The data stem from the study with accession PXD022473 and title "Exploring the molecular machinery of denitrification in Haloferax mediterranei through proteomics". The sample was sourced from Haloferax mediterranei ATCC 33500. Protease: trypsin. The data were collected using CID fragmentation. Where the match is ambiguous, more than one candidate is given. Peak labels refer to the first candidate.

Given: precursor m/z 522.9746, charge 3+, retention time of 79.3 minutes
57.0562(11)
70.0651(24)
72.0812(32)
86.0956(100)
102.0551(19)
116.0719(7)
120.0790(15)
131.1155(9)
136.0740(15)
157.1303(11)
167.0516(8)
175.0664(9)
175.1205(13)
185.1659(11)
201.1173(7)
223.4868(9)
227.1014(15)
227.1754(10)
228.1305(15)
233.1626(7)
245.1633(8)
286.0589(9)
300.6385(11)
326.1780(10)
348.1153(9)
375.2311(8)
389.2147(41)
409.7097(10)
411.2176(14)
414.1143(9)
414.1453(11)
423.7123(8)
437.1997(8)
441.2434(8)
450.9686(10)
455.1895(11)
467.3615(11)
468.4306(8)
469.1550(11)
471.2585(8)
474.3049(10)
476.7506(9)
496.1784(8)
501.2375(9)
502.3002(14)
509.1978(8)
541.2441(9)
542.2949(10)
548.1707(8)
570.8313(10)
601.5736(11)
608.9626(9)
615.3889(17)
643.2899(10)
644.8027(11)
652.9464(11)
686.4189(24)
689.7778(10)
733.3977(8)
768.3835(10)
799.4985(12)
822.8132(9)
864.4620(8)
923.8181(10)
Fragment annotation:
86.10: immonium L/I
389.21: y4
686.42: y7
70.07: immonium P
102.06: immonium E
615.39: y6
228.13: b2
502.30: y5
411.22: b4-NH3
799.50: y8
768.38: b7
542.29: b5
864.46: b8-NH3
Proposed peptides:
1. LNSLNPELAILGGQK: strong
Mods: none
Formula: C69H119N19O22
Precursor error: +15.5 ppm
Matched intensity: 37%
Protein match: Cytochrome B (petD, I3R2S3)
Species: Haloferax mediterranei
Measured neutral mass: 1565.902 Da
Order not shown by the fragments: L1-N2, S3-N5, P6-E7, G12-K15